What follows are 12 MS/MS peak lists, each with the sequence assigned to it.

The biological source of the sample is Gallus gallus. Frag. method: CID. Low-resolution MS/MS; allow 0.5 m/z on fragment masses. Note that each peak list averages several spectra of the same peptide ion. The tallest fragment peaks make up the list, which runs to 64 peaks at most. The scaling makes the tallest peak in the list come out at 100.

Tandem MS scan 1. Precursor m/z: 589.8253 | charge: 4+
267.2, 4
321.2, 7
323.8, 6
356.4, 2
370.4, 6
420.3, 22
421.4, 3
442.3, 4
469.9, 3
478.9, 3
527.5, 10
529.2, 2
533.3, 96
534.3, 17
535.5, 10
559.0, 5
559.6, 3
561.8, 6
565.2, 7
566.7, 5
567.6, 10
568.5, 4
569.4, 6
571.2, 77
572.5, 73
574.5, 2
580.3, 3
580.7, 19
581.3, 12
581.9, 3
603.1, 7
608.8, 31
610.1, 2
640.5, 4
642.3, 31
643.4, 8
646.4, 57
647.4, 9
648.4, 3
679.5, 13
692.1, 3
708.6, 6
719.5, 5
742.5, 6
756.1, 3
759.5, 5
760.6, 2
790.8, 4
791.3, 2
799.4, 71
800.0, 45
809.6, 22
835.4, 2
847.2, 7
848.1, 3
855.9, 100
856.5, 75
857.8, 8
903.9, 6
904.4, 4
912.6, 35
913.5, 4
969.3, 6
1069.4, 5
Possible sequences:
  SIKAEIPPC(cam)KEETNLIIVSSK (0.99)
Chemical formula: C103H178N26O34S
Annotated peaks:
y3: 321.2
y4: 420.3
y4 isotope: 421.4
b5: 529.2
y5: 533.3
y5 isotope: 534.3
b15+++: 571.2
y15+++: 572.5
b16+++: 608.8
b6: 642.3
b6 isotope: 643.4
y6: 646.4
y6 isotope: 647.4
b18+++: 679.5
y7: 759.5
y7 isotope: 760.6
b14++: 799.4
y14++: 809.6
b15++: 855.9
b16++: 912.6

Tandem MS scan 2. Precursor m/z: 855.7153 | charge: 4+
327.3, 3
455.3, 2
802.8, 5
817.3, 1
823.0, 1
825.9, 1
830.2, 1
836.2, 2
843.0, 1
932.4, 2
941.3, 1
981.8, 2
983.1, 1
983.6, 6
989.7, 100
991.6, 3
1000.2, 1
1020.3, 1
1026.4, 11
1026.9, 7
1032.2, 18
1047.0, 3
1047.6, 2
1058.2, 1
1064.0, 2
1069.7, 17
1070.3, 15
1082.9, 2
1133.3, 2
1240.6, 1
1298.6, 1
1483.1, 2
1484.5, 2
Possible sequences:
  NVLQPSSVDSQTAMVLVNAIVFKGLWEKAFK (0.90)
Chemical formula: C157H251N39O44S
Annotated peaks:
b3: 327.3
b4: 455.3
y16++: 932.4
y27+++: 989.7
y28+++: 1032.2
y18++: 1047.0
y29+++: 1069.7
y20++: 1133.3
y27++: 1483.1

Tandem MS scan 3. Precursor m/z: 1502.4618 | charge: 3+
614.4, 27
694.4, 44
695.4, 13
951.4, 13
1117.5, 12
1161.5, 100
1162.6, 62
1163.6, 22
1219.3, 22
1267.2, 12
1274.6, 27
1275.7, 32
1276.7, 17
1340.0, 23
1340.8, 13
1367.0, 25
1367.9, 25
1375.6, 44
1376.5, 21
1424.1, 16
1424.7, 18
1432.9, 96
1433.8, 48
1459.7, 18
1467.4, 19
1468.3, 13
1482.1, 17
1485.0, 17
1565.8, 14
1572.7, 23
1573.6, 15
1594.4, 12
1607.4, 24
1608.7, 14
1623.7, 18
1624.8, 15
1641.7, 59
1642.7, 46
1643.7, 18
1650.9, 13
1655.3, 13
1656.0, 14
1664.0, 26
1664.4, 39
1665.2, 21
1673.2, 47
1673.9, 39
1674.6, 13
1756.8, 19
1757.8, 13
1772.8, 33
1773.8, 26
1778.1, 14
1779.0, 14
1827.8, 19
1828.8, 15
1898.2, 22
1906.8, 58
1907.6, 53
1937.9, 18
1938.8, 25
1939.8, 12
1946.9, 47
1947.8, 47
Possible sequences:
  IRNDDLNYIQTLLTVSLTLHLLQADEHTLPIAADLMTSSR (0.90)
Chemical formula: C197H326N54O64S
Annotated peaks:
b5 or b10-H2O++: 614.4
y6: 694.4
y6 isotope: 695.4
y9: 951.4
b9: 1117.5
y11: 1161.5
b21++: 1219.3
y12: 1274.6
b22++: 1275.7
b23++: 1340.0
y25++ or b24-NH3++: 1367.0
y13: 1375.6
y13 isotope: 1376.5
b25++: 1432.9
b12: 1459.7
y27++: 1467.4
b27++: 1565.8
b13: 1572.7
b13 isotope: 1573.6
b28-H2O++: 1607.4
y15-H2O: 1623.7
y15-H2O isotope: 1624.8
y15: 1641.7
y15 isotope: 1642.7
b29-H2O++: 1664.0
b29++: 1673.2
b14: 1673.9
y16: 1756.8
y16 isotope: 1757.8
b15: 1772.8
b15 isotope: 1773.8
b31++: 1778.1
y17: 1827.8
y17 isotope: 1828.8
b34++: 1906.8
y18-NH3: 1938.8
y18-NH3 isotope: 1939.8
y35++: 1946.9

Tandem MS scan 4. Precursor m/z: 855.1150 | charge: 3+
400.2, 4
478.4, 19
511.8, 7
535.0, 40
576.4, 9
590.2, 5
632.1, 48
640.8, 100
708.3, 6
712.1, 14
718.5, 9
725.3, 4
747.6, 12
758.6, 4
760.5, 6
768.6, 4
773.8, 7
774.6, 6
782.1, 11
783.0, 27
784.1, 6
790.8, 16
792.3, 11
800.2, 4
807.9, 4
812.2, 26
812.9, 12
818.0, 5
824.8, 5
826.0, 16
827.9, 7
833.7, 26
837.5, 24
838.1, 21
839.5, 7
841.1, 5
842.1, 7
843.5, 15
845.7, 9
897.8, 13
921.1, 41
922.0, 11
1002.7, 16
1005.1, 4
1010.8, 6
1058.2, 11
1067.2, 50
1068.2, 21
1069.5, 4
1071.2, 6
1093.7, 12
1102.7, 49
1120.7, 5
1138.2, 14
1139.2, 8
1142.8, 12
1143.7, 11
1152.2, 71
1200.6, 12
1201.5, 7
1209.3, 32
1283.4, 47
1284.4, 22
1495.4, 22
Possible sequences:
  ERRDWLVIPDAAAAYIYEAVNK (0.99)
Chemical formula: C117H179N31O34
Annotated peaks:
b7++: 478.4
b8++: 535.0
b15+++: 576.4
b10++: 640.8
b12++: 712.1
b13++: 747.6
b14-H2O++: 773.8
b14++: 783.0
y21+++: 812.2
b6-H2O: 838.1
b16++: 921.1
b17++: 1002.7
b18++: 1067.2
b19++: 1102.7
b20-H2O++: 1142.8
b20++: 1152.2
b21++: 1209.3
y12: 1283.4
y12 isotope: 1284.4
y14: 1495.4

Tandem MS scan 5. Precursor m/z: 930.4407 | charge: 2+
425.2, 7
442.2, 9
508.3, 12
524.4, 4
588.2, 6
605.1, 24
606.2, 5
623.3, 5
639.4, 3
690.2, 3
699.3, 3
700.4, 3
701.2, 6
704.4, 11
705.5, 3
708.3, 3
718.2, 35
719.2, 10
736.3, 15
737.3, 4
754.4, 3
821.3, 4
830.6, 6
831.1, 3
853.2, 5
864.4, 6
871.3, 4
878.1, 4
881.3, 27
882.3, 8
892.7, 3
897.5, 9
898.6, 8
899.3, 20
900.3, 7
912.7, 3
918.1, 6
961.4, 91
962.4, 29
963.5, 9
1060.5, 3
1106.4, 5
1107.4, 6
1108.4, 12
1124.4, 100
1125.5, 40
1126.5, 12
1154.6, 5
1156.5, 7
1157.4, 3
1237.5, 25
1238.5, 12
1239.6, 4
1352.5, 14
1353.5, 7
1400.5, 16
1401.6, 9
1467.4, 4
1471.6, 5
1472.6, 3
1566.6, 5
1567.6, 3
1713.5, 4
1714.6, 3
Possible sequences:
  SIGMAYIYPC(cam)PVDVM(ox)K (0.99)
Chemical formula: C83H130N18O24S3
Annotated peaks:
b5-H2O: 442.2
y4: 508.3
b6-H2O: 605.1
b6: 623.3
y6: 704.4
y6 isotope: 705.5
a7: 708.3
b7-H2O: 718.2
b7-H2O isotope: 719.2
b7: 736.3
b7 isotope: 737.3
y14-H2O++: 821.3
y7: 864.4
a8: 871.3
b8-H2O: 881.3
b8-H2O isotope: 882.3
b8: 899.3
b8 isotope: 900.3
y8: 961.4
y8 isotope: 962.4
y9-H2O: 1106.4
y9-NH3: 1107.4
y9: 1124.4
y9 isotope: 1125.5
b10: 1156.5
b10 isotope: 1157.4
y10: 1237.5
y10 isotope: 1238.5
b12: 1352.5
b12 isotope: 1353.5
y11: 1400.5
y11 isotope: 1401.6
y12: 1471.6
y12 isotope: 1472.6
b14: 1566.6
b14 isotope: 1567.6

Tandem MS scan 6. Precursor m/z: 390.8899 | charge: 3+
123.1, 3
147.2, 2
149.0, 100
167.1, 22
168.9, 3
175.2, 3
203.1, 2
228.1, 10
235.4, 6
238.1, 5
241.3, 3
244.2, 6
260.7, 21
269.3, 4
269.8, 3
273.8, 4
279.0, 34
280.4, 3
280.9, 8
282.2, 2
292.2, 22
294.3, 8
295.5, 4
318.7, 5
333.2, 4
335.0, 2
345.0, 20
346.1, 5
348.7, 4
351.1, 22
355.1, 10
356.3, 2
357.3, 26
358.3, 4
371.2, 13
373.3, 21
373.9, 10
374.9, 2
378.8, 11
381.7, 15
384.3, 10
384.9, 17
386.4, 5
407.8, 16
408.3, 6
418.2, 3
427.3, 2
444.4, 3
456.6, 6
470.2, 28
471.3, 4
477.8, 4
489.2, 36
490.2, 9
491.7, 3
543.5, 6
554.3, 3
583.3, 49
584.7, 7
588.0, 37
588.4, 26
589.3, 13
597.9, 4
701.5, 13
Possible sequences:
  AC(cam)ADAVILPLK (0.98)
Chemical formula: C52H91N13O15S
Annotated peaks:
y1: 147.2
y5++: 292.2
b7++: 351.1
y3: 357.3
y3 isotope: 358.3
b8++: 407.8
b4: 418.2
y4 or y9++: 470.2
b5: 489.2
b5 isotope: 490.2
y5: 583.3
b6: 588.4
b6 isotope: 589.3
b7: 701.5

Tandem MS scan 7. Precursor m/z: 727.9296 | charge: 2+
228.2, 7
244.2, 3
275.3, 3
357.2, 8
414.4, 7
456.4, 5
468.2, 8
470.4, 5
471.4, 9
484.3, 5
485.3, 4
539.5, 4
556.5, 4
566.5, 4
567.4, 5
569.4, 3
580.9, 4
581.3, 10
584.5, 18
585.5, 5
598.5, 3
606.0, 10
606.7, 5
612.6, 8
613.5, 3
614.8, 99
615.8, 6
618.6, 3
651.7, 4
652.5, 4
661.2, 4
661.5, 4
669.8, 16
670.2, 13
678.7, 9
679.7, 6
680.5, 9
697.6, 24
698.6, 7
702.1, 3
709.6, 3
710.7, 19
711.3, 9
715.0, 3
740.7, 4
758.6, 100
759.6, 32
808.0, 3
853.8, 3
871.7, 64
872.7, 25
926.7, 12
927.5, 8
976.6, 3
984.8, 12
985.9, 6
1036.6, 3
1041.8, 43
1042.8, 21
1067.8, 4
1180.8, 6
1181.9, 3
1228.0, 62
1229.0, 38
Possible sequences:
  VQWGIIPSWIKK (0.99)
Chemical formula: C72H111N17O15
Annotated peaks:
b2: 228.2
y2: 275.3
b3: 414.4
b4: 471.4
b5-H2O: 566.5
b5-NH3: 567.4
b5: 584.5
b5 isotope: 585.5
y10++: 614.8
y5: 661.5
y11++: 678.7
b6-NH3: 680.5
b6: 697.6
b6 isotope: 698.6
y6: 758.6
y6 isotope: 759.6
y7: 871.7
y7 isotope: 872.7
y8: 984.8
y8 isotope: 985.9
y9: 1041.8
y9 isotope: 1042.8
b9: 1067.8
b10: 1180.8
b10 isotope: 1181.9
y10: 1228.0
y10 isotope: 1229.0

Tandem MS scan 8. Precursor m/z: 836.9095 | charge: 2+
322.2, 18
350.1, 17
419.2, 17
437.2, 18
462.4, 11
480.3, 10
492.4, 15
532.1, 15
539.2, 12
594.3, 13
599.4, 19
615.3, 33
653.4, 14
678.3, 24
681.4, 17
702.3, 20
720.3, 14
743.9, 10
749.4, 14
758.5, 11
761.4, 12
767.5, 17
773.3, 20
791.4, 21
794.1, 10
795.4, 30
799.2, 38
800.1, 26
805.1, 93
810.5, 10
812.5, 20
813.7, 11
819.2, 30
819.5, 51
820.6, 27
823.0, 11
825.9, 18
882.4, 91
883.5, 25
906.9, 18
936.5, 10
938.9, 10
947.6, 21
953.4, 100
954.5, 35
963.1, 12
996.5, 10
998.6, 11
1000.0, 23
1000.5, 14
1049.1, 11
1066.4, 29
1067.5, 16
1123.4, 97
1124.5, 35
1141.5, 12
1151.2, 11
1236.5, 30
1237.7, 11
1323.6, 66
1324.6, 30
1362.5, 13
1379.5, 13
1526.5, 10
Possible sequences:
  WYSIGLASNSNWFK (0.99)
Chemical formula: C80H109N19O21
Annotated peaks:
a2: 322.2
b2: 350.1
b3-H2O: 419.2
b3: 437.2
y3: 480.3
b4-H2O: 532.1
y4: 594.3
y5: 681.4
b6-H2O: 702.3
b6: 720.3
y13++: 743.9
b7-H2O: 773.3
b7: 791.4
y6: 795.4
y7: 882.4
y7 isotope: 883.5
y8: 953.4
y8 isotope: 954.5
y9: 1066.4
y9 isotope: 1067.5
y10: 1123.4
y10 isotope: 1124.5
y11: 1236.5
y11 isotope: 1237.7
y12: 1323.6
y12 isotope: 1324.6
b12-NH3: 1362.5
b12: 1379.5
b13: 1526.5

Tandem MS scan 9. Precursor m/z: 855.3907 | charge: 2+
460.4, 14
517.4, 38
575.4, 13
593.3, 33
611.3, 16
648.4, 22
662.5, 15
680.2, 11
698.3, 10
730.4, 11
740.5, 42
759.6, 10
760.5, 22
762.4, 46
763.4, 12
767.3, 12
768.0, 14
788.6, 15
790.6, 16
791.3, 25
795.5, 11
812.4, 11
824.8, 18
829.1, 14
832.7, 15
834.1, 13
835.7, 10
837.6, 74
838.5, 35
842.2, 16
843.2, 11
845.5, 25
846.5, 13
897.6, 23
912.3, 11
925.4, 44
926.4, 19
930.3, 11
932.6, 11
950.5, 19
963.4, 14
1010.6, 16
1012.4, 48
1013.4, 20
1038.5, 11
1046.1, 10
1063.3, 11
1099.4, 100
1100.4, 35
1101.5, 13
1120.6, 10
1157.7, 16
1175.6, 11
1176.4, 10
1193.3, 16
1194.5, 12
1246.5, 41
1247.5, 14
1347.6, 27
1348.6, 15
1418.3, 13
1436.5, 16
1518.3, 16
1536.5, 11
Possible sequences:
  ASGFTFSSYNMGWVR (0.99)
Chemical formula: C78H108N20O22S
Annotated peaks:
y3: 460.4
y4: 517.4
b6-H2O: 593.3
b6: 611.3
y5: 648.4
b7-H2O: 680.2
b7: 698.3
y6: 762.4
y6 isotope: 763.4
y7: 925.4
y7 isotope: 926.4
b9-H2O: 930.3
y8: 1012.4
y8 isotope: 1013.4
y9: 1099.4
y9 isotope: 1100.4
b11-H2O: 1175.6
b11: 1193.3
b11 isotope: 1194.5
y10: 1246.5
y10 isotope: 1247.5
y11: 1347.6
y11 isotope: 1348.6
b13: 1436.5

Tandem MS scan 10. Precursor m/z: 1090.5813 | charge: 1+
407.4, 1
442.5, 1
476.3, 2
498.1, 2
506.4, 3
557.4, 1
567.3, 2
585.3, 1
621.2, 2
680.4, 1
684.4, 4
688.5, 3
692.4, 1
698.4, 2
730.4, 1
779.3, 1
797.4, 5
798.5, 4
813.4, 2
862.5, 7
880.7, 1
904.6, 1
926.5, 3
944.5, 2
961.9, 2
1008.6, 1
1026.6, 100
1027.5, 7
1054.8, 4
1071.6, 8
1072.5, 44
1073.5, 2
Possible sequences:
  VEGLADVIM(ox)K (0.99)
Chemical formula: C47H83N11O16S
Annotated peaks:
b6-H2O: 567.3
b7: 684.4
y8: 862.5
b9-H2O: 926.5
b9: 944.5
prec-H2O: 1072.5

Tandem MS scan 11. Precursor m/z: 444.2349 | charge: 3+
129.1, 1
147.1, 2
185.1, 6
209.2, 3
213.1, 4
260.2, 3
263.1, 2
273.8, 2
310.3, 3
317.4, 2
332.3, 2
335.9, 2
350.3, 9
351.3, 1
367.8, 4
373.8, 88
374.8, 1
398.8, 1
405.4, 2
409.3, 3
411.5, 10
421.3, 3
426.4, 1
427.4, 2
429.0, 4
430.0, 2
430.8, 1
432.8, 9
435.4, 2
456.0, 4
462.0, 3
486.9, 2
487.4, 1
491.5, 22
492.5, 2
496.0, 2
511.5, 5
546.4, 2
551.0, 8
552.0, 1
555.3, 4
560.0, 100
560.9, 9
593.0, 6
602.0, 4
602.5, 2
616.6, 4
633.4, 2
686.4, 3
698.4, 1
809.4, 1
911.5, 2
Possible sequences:
  VIHAGGYSHVYK (0.99)
Chemical formula: C62H91N17O16
Annotated peaks:
b2: 213.1
y4++: 273.8
y2: 310.3
b3: 350.3
b3 isotope: 351.3
y10+++: 373.8
y3: 409.3
y11+++: 411.5
b4: 421.3
y7++: 427.4
y8++: 456.0
b9++: 462.0
y9++: 491.5
b10++: 511.5
y10-H2O++: 551.0
y10++: 560.0
b11++: 593.0
y11++: 616.6
y5: 633.4
b7: 698.4

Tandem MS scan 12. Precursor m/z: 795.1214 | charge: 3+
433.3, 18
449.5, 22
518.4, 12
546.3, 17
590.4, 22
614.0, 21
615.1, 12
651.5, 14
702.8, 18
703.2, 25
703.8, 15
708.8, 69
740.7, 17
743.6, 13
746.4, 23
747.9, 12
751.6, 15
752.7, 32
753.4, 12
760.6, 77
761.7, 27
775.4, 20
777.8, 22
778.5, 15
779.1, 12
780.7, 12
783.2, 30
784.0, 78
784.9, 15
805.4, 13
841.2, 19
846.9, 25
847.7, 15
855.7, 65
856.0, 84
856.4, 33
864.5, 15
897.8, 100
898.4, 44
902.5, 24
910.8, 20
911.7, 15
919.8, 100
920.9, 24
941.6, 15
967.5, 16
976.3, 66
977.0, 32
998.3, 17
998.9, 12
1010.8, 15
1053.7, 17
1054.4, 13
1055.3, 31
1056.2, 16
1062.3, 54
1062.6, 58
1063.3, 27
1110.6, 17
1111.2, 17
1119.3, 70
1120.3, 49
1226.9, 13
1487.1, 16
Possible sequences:
  FLGDIKTPVLAAFLHGISNNKK (0.99)
Chemical formula: C111H179N29O29
Annotated peaks:
b4: 433.3
y8++: 449.5
a5: 518.4
b5: 546.3
y5: 590.4
b12++: 614.0
y18+++: 651.5
y20+++: 708.8
y7: 760.6
y7 isotope: 761.7
b7: 775.4
y15++: 805.4
b16++: 841.2
y16++: 855.7
b17++ or y8: 897.8
y17++: 919.8
y18++: 976.3
b19++: 998.3
y9: 1010.8
b20++: 1055.3
y20++: 1062.6
b12: 1226.9
b14: 1487.1